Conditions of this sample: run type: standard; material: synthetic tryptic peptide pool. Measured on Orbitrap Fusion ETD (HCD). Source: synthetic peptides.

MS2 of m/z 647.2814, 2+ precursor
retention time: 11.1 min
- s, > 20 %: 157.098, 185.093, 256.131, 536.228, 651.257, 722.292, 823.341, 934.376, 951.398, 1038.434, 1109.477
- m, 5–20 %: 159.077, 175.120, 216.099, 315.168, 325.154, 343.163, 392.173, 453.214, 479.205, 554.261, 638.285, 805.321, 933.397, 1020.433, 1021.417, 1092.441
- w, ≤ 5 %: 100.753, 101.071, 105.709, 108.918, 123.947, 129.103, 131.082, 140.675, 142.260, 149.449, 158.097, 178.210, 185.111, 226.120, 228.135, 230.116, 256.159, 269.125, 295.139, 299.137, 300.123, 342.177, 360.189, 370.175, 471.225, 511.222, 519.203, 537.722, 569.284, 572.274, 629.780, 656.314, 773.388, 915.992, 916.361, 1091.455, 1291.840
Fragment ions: 175.12 is y1 +R; 392.17 is y3 +GC[Carbamidomethyl]; 479.21 is y4 +S; 536.23 is y5 +G; 651.26 is y6 +D; 722.29 is y7 +A; 823.34 is y8 +T; 951.40 is y9 +Q; 1038.43 is y10 +S; 1109.48 is y11 +A; 185.09 is b2 +[Delta:H(2)C(2)]-SA; 256.13 is b3 +A; 343.16 is b4 +S; 471.23 is b5 +Q; 572.27 is b6 +T; 519.20 is y5-NH3; 933.40 is y9-H2O; 934.38 is y9-NH3; 1091.46 is y11-H2O; 1092.44 is y11-NH3; 325.15 is b4-H2O; 453.21 is b5-H2O; 554.26 is b6-H2O; 157.10 is a2; 228.14 is a3; 315.17 is a4; 131.08 is int. AS-CO; 159.08 is int. AS; 216.10 is int. SQ; 230.12 is int. QT; 101.07 is imm Q
Call: [Delta:H(2)C(2)]-SAASQTADGSGC[Carbamidomethyl]R
Probability correct: 80%
Close rivals: nothing close